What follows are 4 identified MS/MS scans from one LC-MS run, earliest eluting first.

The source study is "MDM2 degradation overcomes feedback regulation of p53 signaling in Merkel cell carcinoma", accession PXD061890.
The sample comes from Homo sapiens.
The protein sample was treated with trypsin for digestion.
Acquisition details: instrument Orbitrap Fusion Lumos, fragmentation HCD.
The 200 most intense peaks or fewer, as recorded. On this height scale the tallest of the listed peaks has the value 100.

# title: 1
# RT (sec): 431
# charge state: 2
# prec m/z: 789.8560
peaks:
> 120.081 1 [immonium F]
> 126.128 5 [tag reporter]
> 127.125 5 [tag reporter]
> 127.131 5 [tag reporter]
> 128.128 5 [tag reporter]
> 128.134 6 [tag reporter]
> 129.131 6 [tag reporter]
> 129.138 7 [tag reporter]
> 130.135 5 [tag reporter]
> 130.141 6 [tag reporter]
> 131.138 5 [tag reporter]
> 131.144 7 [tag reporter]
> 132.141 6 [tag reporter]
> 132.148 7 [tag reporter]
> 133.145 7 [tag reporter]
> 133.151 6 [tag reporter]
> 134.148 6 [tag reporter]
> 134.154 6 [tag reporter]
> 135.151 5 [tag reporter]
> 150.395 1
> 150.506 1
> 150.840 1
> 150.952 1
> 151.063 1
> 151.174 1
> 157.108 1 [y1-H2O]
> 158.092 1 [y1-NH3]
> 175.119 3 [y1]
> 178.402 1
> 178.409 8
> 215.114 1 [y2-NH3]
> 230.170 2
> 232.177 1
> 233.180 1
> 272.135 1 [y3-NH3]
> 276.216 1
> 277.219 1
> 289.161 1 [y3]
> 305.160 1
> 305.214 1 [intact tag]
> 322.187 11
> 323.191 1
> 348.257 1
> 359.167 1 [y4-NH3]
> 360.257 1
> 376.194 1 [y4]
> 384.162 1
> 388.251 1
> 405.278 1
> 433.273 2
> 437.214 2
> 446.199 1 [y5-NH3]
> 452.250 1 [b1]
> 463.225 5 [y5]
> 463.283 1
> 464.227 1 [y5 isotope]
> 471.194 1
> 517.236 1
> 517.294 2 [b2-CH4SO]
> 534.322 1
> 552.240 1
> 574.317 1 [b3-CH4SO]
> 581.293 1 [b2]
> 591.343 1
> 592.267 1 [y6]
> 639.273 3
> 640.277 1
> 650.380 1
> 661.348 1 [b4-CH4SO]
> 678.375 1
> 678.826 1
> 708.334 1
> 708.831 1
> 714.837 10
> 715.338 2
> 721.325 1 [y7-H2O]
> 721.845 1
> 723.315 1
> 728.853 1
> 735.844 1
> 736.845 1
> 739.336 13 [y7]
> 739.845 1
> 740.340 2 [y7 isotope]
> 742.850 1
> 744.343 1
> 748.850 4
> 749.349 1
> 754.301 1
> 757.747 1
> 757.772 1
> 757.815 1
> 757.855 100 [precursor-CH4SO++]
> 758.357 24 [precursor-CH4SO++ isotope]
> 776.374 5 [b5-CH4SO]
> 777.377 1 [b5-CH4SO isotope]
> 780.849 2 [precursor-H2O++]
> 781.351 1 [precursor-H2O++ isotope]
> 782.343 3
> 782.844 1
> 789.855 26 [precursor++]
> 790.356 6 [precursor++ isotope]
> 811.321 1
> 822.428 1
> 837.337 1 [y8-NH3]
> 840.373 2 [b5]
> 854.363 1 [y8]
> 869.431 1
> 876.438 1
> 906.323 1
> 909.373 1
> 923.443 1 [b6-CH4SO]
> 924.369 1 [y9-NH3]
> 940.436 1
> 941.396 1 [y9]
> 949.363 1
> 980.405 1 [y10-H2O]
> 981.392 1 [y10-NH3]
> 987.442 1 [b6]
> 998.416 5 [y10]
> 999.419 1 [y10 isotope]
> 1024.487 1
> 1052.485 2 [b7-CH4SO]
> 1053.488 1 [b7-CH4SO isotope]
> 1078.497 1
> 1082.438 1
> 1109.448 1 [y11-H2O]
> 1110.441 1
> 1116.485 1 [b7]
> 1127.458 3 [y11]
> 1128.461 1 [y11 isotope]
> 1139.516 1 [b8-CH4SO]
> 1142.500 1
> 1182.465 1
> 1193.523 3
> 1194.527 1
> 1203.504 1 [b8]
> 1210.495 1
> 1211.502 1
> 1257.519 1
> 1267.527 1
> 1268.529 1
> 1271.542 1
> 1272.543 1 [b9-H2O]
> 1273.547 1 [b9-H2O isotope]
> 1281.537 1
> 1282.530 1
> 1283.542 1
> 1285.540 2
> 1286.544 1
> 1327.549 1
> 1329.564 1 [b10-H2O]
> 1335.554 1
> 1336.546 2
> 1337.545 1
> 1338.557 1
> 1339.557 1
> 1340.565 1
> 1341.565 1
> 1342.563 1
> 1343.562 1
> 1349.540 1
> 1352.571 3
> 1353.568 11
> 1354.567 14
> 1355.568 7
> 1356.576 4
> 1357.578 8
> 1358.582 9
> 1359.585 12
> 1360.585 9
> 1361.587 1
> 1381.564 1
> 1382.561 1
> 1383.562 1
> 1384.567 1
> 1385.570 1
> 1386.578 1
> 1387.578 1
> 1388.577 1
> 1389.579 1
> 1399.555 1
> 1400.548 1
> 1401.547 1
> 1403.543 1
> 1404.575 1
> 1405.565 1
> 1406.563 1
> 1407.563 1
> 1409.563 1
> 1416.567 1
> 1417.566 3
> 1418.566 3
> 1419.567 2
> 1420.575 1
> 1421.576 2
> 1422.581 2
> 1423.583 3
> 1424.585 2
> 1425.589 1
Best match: [TMTpro]-M[Oxidation]EGSDFESSGGR
Est. probability: 90%
PTMs: a TMTpro tag on the N-terminus and oxidation on M1; Bonds covered: 10 of 11

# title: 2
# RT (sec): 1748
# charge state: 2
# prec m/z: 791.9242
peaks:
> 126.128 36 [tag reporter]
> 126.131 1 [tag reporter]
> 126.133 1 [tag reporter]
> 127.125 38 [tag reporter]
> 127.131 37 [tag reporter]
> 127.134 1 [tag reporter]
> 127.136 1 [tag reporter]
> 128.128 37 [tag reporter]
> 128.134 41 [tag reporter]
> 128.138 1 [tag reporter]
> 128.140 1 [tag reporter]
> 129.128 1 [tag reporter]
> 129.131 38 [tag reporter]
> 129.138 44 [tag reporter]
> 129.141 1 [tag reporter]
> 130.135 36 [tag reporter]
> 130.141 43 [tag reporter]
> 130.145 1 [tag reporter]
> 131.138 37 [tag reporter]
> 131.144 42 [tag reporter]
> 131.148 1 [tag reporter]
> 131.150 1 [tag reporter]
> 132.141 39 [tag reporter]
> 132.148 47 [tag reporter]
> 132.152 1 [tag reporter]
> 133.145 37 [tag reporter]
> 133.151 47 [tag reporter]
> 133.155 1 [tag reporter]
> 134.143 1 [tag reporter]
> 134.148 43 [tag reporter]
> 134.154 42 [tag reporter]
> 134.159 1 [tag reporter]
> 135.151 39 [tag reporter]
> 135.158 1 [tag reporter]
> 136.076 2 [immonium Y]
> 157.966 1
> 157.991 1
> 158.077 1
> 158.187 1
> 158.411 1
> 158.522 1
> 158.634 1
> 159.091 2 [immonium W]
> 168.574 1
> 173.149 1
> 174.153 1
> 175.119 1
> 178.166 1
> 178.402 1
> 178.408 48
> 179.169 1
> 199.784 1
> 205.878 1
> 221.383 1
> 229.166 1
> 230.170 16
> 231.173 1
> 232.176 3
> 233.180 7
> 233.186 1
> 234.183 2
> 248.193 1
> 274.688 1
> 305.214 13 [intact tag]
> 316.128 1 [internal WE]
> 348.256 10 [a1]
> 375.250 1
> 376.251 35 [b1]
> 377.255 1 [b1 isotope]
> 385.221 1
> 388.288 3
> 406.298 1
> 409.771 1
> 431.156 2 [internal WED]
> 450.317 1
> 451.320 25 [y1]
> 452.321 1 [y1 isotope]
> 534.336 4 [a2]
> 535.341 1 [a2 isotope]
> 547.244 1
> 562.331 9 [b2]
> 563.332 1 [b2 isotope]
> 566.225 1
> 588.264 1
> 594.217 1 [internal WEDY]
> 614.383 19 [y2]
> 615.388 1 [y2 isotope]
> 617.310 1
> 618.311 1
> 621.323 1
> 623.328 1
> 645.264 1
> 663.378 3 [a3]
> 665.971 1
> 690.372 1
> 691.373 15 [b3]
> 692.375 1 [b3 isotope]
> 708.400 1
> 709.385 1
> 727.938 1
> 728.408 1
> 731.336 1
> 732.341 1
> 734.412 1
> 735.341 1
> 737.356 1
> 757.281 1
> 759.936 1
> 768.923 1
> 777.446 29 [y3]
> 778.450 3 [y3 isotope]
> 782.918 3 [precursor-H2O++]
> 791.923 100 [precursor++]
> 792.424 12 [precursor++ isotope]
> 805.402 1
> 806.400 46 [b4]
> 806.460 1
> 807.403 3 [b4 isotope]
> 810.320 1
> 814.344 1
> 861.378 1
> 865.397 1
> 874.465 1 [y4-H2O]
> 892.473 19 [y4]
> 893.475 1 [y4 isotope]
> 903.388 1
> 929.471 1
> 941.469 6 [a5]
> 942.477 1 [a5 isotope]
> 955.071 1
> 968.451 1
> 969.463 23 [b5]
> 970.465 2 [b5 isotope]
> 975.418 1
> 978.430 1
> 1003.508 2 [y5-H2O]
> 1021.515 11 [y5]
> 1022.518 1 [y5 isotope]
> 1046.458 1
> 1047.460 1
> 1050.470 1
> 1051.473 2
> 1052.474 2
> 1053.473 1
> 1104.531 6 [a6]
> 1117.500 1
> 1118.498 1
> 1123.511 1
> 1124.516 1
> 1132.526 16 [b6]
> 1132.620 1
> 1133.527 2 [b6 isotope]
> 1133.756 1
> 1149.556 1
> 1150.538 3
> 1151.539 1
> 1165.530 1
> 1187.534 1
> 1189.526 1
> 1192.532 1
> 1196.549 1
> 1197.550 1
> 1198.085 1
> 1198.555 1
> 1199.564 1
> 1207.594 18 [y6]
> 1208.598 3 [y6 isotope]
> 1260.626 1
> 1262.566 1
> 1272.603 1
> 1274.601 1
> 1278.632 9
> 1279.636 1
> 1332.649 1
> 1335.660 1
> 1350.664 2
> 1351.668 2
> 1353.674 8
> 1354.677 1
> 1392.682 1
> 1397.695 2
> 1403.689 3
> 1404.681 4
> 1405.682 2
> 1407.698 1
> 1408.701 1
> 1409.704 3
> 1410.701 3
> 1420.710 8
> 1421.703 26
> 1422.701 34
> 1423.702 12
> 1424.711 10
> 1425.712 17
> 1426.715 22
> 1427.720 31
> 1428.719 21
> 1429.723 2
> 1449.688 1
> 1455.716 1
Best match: [TMTpro]-AWEDYYK[TMTpro]
Est. probability: 99%
PTMs: a TMTpro tag on the N-terminus and a TMTpro tag on K7; Bonds covered: 6 of 6

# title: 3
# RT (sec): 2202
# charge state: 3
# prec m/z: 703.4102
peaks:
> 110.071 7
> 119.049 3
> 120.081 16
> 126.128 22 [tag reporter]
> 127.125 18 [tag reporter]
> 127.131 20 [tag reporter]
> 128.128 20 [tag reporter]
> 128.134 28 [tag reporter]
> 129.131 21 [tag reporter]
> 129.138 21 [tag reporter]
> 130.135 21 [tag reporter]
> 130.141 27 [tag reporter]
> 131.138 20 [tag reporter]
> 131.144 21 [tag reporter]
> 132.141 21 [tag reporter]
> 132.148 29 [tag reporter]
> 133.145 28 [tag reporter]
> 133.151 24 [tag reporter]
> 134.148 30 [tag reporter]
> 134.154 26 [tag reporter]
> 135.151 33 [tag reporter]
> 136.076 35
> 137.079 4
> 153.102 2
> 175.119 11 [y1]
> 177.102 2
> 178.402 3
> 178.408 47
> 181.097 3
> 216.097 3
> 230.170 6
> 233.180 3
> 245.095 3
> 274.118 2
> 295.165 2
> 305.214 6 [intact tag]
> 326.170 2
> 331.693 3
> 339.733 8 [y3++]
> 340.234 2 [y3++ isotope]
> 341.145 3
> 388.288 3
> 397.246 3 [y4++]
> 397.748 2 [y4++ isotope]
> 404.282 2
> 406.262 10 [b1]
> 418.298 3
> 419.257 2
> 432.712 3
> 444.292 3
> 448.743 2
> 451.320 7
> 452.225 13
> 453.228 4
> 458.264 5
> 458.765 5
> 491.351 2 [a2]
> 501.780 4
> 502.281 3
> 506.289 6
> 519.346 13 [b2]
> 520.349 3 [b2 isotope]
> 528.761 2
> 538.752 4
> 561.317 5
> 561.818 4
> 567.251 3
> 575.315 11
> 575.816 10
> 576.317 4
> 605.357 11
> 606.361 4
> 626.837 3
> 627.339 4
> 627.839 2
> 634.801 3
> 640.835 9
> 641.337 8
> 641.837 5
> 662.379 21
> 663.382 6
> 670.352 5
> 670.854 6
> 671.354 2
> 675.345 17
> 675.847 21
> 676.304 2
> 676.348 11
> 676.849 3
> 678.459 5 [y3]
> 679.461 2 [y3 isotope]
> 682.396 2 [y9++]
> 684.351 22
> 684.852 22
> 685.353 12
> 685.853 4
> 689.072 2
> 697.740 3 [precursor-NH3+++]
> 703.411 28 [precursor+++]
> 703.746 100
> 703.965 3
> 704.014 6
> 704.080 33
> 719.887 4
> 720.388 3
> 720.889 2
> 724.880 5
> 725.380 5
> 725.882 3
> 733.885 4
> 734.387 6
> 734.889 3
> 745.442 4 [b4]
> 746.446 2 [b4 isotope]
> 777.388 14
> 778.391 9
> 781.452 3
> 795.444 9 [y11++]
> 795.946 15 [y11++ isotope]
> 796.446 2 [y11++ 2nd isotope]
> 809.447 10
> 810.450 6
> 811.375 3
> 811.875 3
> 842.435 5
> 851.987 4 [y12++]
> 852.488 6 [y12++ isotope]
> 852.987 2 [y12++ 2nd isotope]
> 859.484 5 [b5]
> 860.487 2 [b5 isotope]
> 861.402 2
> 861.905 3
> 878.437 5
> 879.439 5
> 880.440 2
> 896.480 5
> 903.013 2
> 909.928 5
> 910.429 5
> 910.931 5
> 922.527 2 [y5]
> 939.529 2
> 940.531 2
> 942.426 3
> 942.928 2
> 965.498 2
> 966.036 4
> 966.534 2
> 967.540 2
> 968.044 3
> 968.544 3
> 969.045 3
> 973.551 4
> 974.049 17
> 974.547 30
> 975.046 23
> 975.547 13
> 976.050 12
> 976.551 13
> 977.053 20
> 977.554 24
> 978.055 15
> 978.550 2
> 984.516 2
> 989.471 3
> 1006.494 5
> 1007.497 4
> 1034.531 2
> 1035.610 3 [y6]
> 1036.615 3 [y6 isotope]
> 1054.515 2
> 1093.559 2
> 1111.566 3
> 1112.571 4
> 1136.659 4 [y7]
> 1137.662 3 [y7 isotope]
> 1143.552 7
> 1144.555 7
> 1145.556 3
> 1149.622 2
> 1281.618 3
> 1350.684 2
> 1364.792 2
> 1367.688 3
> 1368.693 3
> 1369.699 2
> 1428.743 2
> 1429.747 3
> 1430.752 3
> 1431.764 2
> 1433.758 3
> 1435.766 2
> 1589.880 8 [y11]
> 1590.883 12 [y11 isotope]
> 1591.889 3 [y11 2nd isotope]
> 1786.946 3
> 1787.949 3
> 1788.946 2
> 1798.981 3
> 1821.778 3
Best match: [TMTpro]-TLPENLTLEDAK[TMTpro]R
Est. probability: 90%
PTMs: a TMTpro tag on the N-terminus and a TMTpro tag on K12; Bonds covered: 10 of 12
Likely also present: [TMTpro]-LRPEDSFMSVYPM[Oxidation]QTEHHQTPLDYNR, 5+, precursor 703.14. Ions: 452.225 y3, 567.251 y4, 777.388 y6, 878.437 y7, 1006.494 y8, 1143.552 y9, 1149.622 b7, 1367.688 b9

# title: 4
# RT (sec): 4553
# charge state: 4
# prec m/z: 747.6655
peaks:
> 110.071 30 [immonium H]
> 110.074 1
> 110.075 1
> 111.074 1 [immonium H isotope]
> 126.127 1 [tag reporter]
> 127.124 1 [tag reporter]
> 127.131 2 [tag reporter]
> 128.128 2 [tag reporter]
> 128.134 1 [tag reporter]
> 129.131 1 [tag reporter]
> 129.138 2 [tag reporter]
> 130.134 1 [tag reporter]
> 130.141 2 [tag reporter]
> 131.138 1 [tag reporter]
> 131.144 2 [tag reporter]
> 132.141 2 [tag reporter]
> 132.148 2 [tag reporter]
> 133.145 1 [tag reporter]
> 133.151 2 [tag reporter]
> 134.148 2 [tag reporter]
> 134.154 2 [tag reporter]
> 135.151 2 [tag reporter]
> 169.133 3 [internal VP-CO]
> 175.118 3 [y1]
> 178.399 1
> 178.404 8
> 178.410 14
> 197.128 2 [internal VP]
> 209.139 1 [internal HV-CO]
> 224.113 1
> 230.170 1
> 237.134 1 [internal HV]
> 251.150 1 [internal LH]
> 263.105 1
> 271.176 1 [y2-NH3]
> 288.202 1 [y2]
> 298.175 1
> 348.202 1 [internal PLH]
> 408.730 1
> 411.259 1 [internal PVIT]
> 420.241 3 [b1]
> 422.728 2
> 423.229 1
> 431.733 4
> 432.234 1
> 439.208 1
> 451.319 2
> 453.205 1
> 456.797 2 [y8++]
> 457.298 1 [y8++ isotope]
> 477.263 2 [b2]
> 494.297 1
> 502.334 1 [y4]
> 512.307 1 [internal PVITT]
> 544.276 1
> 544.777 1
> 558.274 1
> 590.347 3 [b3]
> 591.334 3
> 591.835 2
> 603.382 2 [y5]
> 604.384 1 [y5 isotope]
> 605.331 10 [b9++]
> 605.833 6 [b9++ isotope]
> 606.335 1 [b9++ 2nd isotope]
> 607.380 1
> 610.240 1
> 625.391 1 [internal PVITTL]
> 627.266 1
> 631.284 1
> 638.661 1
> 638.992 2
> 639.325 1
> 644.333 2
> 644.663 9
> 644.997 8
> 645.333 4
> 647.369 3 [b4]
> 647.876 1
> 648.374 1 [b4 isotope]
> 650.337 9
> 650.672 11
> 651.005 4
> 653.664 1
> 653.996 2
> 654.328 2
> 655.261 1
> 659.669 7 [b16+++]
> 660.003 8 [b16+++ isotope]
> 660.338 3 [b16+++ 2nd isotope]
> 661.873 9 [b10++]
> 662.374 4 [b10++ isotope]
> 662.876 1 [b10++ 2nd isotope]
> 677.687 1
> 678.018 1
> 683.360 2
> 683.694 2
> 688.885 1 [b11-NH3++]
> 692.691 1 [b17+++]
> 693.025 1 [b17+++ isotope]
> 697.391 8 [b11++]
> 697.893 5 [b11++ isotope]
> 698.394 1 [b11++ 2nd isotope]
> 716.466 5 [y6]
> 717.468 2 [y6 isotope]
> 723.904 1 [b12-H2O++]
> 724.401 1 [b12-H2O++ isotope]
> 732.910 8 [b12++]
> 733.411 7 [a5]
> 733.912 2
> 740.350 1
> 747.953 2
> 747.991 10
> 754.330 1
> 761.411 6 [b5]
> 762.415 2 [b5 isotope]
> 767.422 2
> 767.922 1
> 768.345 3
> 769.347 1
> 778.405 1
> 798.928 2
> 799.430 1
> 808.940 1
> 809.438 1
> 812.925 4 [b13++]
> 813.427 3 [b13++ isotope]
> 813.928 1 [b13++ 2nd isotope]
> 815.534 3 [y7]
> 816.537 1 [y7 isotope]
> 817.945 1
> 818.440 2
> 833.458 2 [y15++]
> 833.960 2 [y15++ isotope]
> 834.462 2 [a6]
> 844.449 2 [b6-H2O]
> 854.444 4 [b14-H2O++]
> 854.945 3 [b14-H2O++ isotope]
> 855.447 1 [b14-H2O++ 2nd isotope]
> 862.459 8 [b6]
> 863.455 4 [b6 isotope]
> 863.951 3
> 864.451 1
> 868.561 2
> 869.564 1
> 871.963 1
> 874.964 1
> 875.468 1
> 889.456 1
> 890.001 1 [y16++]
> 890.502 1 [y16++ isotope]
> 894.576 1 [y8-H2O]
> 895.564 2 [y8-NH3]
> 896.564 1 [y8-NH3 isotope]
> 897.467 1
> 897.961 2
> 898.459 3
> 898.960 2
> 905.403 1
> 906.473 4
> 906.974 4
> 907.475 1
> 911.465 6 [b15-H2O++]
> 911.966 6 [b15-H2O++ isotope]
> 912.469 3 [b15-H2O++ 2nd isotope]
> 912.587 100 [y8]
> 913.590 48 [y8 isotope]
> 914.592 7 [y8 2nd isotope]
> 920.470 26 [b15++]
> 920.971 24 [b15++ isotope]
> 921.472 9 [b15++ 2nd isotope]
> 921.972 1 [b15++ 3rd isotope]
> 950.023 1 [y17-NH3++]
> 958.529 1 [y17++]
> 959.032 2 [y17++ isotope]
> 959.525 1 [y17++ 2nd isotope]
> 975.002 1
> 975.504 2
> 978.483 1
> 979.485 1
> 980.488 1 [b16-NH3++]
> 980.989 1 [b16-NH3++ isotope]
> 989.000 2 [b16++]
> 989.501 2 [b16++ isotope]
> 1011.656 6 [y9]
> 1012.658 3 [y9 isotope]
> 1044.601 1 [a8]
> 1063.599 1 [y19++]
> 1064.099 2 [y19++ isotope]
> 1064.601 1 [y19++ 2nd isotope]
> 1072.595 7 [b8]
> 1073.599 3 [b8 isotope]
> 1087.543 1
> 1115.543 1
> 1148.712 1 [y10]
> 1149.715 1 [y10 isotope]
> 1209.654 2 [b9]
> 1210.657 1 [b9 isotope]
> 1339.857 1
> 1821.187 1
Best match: [TMTpro]-DGLGNTPLHLAAC[Carbamidomethyl]TNHVPVITTLLR
Est. probability: 99%
PTMs: a TMTpro tag on the N-terminus and carbamidomethylation on C13; Bonds covered: 21 of 24